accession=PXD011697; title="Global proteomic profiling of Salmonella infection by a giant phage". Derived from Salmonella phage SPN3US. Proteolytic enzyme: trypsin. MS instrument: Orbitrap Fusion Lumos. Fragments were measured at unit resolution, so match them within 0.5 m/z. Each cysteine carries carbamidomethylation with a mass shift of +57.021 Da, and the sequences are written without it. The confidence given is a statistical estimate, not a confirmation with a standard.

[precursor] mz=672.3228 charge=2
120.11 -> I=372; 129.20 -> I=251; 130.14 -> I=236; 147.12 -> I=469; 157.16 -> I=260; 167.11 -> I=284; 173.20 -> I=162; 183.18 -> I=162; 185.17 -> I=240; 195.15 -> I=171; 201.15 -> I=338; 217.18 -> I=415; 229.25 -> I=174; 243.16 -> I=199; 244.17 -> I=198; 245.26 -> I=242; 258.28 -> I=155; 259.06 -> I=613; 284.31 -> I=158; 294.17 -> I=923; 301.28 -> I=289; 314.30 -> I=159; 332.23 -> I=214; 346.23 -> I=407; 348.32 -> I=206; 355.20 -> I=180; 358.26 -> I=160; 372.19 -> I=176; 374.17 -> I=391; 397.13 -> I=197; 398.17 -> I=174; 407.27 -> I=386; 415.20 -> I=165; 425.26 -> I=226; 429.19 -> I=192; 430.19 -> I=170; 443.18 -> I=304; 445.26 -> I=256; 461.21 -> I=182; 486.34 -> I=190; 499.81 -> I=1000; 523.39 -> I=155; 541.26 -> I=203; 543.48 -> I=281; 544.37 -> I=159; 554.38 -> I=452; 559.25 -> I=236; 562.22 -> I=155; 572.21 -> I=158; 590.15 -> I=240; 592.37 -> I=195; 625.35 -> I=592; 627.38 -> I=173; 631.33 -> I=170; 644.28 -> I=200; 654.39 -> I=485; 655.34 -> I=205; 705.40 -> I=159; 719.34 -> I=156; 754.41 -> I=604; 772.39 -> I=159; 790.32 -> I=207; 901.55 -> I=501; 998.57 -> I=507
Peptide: [Gln->pyro-Glu]-QM[Oxidation]SPFEAFIFK
Conf.: firm
Calculated mass: 1342.6268 Da; Explained intensity: 49%; Backbone bonds with an ion: 9 of 10; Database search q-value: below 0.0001; Source protein: Uncharacterized protein (SPN3US_0077, G5DEH0); Protein positions: 68-78; Organism: Salmonella phage; Residues the ladder does not order: Q1-M2
Fragment ions:
* 120.11 = imm. F
* 129.20 = y1-H2O
* 147.12 = y1
* 259.06 = b2
* 294.17 = y2
* 346.23 = b3
* 407.27 = y3
* 415.20 = a4
* 443.18 = b4
* 499.81 = y8++
* 543.48 = y9++
* 554.38 = y4
* 562.22 = a5
* 572.21 = b5-H2O
* 590.15 = b5
* 625.35 = y5
* 719.34 = b6
* 754.41 = y6
* 772.39 = b7-H2O
* 790.32 = b7
* 901.55 = y7
* 998.57 = y8